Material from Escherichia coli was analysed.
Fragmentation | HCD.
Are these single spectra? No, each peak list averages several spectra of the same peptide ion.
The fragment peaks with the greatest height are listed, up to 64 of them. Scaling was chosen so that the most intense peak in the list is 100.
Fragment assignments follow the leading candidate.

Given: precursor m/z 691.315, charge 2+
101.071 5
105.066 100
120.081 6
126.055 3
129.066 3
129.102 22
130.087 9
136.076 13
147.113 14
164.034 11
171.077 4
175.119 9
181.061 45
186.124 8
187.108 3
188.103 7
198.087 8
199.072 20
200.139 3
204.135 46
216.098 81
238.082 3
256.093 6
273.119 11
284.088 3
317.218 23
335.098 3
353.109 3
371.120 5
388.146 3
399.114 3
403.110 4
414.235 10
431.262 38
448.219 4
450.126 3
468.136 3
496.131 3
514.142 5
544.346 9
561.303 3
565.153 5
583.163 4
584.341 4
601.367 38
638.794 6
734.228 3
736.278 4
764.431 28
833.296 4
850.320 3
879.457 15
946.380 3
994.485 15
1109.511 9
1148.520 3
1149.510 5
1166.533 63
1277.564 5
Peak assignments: 147.113 y1 +K; 204.135 y2 +G; 317.218 y3 +L; 431.262 y4 +N; 544.346 y5 +L; 601.367 y6 +G; 764.431 y7 +Y; 879.457 y8 +D; 994.485 y9 +D; 1109.511 y10 +D; 1166.533 y11 +G; 216.098 b2 +SQ; 273.119 b3 +G; 388.146 b4 +D; 129.102 y1-H2O; 130.087 y1-NH3; 186.124 y2-H2O; 187.108 y2-NH3; 414.235 y4-NH3; 584.341 y6-NH3; 1148.520 y11-H2O; 1149.510 y11-NH3; 1277.564 y12-NH3; 638.794 y12-H2O 2+; 198.087 b2-H2O; 199.072 b2-NH3; 256.093 b3-NH3; 371.120 b4-NH3; 188.103 a2; 403.110 GDDD internal; 448.219 YGLN internal; 101.071 immonium Q; 136.076 immonium Y
Assignment: SQGDDDYGLNLGK
Chance of being right: 99%
PTMs: none; Chemical formula: C57H88N16O24; Explained intensity: 69%; Order taken from the database: S1-Q2